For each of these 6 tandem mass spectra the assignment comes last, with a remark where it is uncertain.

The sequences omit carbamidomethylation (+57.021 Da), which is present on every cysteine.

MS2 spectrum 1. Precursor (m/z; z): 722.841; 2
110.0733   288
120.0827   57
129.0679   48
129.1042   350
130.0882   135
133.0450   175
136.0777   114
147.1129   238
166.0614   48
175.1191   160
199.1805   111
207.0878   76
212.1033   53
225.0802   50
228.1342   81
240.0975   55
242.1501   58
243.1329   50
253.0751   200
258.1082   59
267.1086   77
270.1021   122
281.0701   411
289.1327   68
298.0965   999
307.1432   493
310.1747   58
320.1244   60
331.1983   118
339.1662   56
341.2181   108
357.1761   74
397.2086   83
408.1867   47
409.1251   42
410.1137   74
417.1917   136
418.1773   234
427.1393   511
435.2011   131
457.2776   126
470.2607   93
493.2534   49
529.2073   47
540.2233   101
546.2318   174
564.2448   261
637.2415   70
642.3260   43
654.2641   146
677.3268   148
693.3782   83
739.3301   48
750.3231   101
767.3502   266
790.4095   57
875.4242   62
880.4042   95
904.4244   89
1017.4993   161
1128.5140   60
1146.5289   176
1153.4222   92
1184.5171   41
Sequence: CHELNLIEQCK as its M+1 isotope (99%)
Peak assignments: 110.0733 is H immonium; 130.0882 is y1-NH3; 133.0450 is a1; 147.1129 is y1; 228.1342 is int(LN); 240.0975 is int(EQ-H2O); 243.1329 is int(EL); 258.1082 is int(EQ); 267.1086 is int(HE); 270.1021 is a2; 289.1327 is y2-H2O; 298.0965 is b2; 307.1432 is y2; 339.1662 is y5²⁺; 341.2181 is int(LNL); 357.1761 is int(ELN); 409.1251 is b3-H2O; 417.1917 is y3-H2O; 418.1773 is y3-NH3; 427.1393 is b3; 435.2011 is y3; 470.2607 is int(ELNL); 540.2233 is b4; 546.2318 is y4-H2O; 564.2448 is y4; 637.2415 is b5-NH3; 642.3260 is y10²⁺; 654.2641 is b5; 677.3268 is y5; 750.3231 is b6-NH3; 767.3502 is b6; 790.4095 is y6

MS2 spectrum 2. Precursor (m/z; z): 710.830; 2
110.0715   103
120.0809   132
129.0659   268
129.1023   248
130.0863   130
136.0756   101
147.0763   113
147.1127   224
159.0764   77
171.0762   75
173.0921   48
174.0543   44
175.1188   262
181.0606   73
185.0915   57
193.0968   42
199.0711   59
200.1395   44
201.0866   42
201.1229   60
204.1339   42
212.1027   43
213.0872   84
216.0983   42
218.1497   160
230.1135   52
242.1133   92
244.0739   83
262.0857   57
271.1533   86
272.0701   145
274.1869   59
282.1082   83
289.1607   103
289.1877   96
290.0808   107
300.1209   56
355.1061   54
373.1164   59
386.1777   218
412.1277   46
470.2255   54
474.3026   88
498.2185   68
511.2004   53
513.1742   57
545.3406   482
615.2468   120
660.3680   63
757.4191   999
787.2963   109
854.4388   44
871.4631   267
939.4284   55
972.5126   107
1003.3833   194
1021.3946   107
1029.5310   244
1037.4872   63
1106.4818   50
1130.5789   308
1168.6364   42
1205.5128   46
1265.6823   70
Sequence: ECTGTNPDASLVR as its M+1 isotope (99%)
Peak assignments: 159.0764 is int(TG); 175.1188 is y1; 185.0915 is int(PD-CO); 201.1229 is int(SL); 212.1027 is int(NP); 213.0872 is int(PD); 216.0983 is int(TN); 262.0857 is a2; 272.0701 is b2-H2O; 274.1869 is y2; 290.0808 is b2; 373.1164 is b3-H2O; 474.3026 is y4; 545.3406 is y5; 660.3680 is y6; 757.4191 is y7; 854.4388 is y8-NH3; 871.4631 is y8; 972.5126 is y9; 1029.5310 is y10; 1130.5789 is y11

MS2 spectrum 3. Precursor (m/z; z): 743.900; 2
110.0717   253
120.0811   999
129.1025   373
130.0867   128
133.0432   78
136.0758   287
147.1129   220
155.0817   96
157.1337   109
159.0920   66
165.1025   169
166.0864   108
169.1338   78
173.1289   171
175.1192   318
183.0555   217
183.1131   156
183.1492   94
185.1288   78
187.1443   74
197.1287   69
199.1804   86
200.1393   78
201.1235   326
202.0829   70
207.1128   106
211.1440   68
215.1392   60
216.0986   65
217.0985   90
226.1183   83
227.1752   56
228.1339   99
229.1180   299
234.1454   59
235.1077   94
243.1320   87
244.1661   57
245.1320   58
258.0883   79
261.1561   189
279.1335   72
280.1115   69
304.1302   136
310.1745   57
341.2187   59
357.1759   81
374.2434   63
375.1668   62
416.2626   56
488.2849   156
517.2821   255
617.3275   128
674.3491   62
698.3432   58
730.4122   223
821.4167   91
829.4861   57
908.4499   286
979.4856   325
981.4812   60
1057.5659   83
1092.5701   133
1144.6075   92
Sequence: LDLSNNVLENLNK as its M+1 isotope (99%)
Peak assignments: 129.1025 is y1-H2O; 130.0867 is y1-NH3; 147.1129 is y1; 201.1235 is a2; 229.1180 is b2; 261.1561 is y2; 357.1759 is int(LEN); 374.2434 is y3; 488.2849 is y4; 617.3275 is y5; 730.4122 is y6; 829.4861 is y7; 981.4812 is b9-NH3; 1057.5659 is y9; 1144.6075 is y10

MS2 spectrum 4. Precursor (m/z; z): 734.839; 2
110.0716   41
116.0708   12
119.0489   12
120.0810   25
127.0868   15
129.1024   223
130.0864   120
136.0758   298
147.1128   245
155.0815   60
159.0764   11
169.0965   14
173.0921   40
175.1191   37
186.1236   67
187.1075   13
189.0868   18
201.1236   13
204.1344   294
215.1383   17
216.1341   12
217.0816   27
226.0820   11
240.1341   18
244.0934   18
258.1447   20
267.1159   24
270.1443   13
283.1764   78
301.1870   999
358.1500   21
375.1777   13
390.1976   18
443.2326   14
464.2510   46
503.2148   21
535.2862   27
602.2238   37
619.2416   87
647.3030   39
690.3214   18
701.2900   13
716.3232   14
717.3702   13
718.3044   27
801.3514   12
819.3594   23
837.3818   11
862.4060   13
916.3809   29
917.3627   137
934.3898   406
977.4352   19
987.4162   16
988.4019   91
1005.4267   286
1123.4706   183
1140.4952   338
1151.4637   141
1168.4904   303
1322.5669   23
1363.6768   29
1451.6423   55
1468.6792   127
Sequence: W(diox)REDVTDAYPGK (90%)
Peak assignments: 127.0868 is int(PG-CO); 129.1024 is y1-H2O; 130.0864 is y1-NH3; 136.0758 is Y immonium; 147.1128 is y1; 155.0815 is int(PG); 186.1236 is y2-H2O; 187.1075 is y2-NH3; 189.0868 is int(TD-CO); 201.1236 is int(VT); 204.1344 is y2; 217.0816 is int(TD); 283.1764 is y3-H2O; 301.1870 is y3; 358.1500 is b2-NH3; 375.1777 is b2; 464.2510 is y4; 503.2148 is b8²⁺; 535.2862 is y5; 602.2238 is b4-NH3; 619.2416 is b4; 701.2900 is b5-NH3; 801.3514 is b6-H2O; 819.3594 is b6; 916.3809 is b7-H2O; 917.3627 is b7-NH3; 934.3898 is b7; 977.4352 is a8; 987.4162 is b8-H2O; 988.4019 is b8-NH3; 1005.4267 is b8; 1140.4952 is a9; 1151.4637 is b9-NH3; 1168.4904 is b9; 1322.5669 is b11; 1468.6792 is precursor

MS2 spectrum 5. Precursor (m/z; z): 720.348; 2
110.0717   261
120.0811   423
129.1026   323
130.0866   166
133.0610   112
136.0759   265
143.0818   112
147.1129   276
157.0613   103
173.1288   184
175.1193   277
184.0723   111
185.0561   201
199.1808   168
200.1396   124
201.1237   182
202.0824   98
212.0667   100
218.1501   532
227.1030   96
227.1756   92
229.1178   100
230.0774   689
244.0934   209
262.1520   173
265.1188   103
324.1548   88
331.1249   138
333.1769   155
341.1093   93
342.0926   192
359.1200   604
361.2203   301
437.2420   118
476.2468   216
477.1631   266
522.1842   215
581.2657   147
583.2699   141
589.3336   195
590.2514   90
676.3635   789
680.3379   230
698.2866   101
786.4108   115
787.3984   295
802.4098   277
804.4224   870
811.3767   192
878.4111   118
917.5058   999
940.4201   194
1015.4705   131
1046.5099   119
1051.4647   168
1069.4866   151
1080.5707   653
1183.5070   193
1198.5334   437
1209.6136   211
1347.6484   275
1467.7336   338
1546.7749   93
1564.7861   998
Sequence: NN(deam)EYLQSLDVSR as its M+1 isotope (45%) or N(deam)NEYLQSLDVSR as its M+1 isotope (45%)
Peak assignments (first sequence): 136.0759 is Y immonium; 173.1288 is int(SL-CO); 175.1193 is y1; 201.1237 is int(SL); 202.0824 is a2; 212.0667 is b2-H2O; 229.1178 is int(LD); 230.0774 is b2; 262.1520 is y2; 331.1249 is a3; 341.1093 is b3-H2O; 342.0926 is b3-NH3; 359.1200 is b3; 361.2203 is y3; 476.2468 is y4; 522.1842 is b4; 589.3336 is y5; 676.3635 is y6; 786.4108 is y7-H2O; 787.3984 is y7-NH3; 804.4224 is y7; 917.5058 is y8; 1080.5707 is y9; 1209.6136 is y10

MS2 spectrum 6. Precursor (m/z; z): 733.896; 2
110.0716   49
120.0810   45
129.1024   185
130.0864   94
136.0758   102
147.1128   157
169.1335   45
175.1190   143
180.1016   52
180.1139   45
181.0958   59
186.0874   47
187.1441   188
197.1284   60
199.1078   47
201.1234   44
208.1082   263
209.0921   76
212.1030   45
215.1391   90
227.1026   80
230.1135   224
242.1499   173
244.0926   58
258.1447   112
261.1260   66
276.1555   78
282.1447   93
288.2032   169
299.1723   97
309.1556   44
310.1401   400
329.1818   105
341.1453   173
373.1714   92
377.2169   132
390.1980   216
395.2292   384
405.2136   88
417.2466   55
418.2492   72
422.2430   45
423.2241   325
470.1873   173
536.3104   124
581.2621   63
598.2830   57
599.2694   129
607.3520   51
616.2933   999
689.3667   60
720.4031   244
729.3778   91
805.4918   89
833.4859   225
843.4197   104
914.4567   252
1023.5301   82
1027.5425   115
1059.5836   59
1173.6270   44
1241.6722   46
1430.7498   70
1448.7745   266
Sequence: QPTLLANIPENEK (99%)
Peak assignments: 129.1024 is y1-H2O; 130.0864 is y1-NH3; 147.1128 is y1; 181.0958 is int(PT-H2O); 186.0874 is int(AN); 187.1441 is int(TL-CO); 197.1284 is int(TL-H2O); 199.1078 is int(PT); 208.1082 is b2-H2O; 209.0921 is b2-NH3; 215.1391 is int(TL); 227.1026 is int(PE); 244.0926 is int(EN); 258.1447 is y2-H2O; 276.1555 is y2; 299.1723 is a3; 309.1556 is b3-H2O; 310.1401 is b3-NH3; 341.1453 is int(PEN); 373.1714 is y3-NH3; 390.1980 is y3; 422.2430 is b4-H2O; 423.2241 is b4-NH3; 470.1873 is int(PENE); 536.3104 is b5-NH3; 598.2830 is y5-H2O; 599.2694 is y5-NH3; 616.2933 is y5; 720.4031 is b7-H2O; 729.3778 is y6; 833.4859 is b8-H2O; 843.4197 is y7; 914.4567 is y8; 1027.5425 is y9; 1059.5836 is b10-H2O; 1173.6270 is b11-H2O; 1241.6722 is y11

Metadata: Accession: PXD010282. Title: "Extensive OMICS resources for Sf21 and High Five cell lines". Organisms in this study: Spodoptera frugiperda and Trichoplusia ni. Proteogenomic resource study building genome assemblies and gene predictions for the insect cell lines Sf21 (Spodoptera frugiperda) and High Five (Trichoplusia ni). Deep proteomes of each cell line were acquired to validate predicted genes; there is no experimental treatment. Protease: trypsin. Fragments with a clear isotope pattern were recalculated as singly charged ions.